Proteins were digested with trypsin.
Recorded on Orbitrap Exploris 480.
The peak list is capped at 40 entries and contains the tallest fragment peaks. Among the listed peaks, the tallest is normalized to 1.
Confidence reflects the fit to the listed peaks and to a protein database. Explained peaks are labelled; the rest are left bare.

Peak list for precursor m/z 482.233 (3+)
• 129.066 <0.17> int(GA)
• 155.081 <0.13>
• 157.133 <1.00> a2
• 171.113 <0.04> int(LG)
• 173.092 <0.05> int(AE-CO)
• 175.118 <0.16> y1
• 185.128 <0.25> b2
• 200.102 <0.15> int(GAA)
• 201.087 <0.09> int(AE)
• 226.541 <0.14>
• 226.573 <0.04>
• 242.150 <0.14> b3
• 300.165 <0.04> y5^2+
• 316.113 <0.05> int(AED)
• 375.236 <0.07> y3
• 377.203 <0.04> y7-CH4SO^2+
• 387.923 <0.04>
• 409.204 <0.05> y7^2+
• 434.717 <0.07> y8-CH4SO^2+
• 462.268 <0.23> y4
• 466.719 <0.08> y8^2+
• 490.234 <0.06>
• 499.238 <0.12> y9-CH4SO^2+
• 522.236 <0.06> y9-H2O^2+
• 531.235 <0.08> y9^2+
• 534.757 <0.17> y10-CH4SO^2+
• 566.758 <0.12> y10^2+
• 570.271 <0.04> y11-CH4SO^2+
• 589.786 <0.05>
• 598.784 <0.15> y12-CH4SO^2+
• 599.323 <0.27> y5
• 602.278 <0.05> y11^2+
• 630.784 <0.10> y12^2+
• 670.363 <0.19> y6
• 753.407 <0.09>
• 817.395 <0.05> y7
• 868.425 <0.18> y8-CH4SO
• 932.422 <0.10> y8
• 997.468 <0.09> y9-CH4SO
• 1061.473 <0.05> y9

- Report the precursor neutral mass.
  It comes to 1443.677 Da, via (m/z − 1.00728) × 3.

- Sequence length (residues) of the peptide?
  The peptide is 14 residues long.

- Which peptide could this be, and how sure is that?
  - ALGAAEDM[Oxidation]AHSSLR [0.99]

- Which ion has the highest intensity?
  That's a2 at m/z 157.133, in other words the first 2 residues (AL), charge 1+, minus CO.

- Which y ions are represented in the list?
  y1, y3, y4, y5, y6, y7, y8, y9, y10, y11 and y12.

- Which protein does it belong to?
  cysteine desulfurase (DAEQUDRAFT_726113, A0A165QQU0, Daedalea quercina), residues 420 to 433 (shared; other genes: 1).

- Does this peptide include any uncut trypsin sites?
  Missed sites: 0.